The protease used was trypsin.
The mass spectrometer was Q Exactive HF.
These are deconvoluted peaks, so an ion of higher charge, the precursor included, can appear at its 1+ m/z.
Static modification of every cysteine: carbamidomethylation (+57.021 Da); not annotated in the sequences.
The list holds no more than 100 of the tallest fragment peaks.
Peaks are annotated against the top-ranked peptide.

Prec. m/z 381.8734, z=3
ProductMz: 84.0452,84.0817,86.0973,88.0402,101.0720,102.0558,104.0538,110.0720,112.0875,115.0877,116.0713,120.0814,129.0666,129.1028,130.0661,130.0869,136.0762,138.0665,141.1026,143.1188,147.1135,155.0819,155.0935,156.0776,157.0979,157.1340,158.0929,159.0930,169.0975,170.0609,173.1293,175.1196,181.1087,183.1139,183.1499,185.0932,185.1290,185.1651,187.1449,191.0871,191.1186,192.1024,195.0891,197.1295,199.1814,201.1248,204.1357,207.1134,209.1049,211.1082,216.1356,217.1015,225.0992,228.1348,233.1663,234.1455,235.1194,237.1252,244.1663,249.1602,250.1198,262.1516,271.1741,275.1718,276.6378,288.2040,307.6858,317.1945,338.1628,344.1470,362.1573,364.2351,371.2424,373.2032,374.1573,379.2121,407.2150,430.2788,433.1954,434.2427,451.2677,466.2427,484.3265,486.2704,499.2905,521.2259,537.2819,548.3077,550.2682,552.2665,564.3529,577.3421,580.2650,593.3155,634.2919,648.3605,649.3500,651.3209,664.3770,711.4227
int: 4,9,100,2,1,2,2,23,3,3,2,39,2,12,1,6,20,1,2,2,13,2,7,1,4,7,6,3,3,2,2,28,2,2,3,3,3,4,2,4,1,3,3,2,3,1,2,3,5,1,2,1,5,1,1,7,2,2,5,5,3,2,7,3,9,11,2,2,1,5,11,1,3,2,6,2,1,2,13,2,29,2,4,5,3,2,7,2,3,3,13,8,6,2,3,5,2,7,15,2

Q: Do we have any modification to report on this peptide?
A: No modification to report.

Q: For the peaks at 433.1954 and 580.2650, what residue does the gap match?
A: gap=147.0696; residue=phenylalanine (F); residue mass=147.0684

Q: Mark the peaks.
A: y1 +R = 175.1196, y2 +L = 288.2040, y3 +Y = 451.2677, y4 +I = 564.3529, y5 +F = 711.4227, b2 +SH = 225.0992, b3 +H = 362.1573, b4 +A = 433.1954, b4++ = 217.1015, b5 +F = 580.2650, y1-NH3 = 158.0929, y2-NH3 = 271.1741, y3-NH3 = 434.2427, b3-H2O = 344.1470, a5 = 552.2665, int HA-CO = 181.1087, int HA = 209.1049, immonium L/I = 86.0973, immonium H = 110.0720, immonium R-NH3 = 112.0875, immonium F = 120.0814, immonium Y = 136.0762

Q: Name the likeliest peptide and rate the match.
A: SHHAFIYLR (near certain, 99%)

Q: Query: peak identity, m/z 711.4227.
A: Ion: y5. m/z: 711.4227. Corresponds to the last 5 residues (FIYLR), charge 1+.

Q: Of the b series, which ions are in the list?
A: b2, b3, b4 and b5.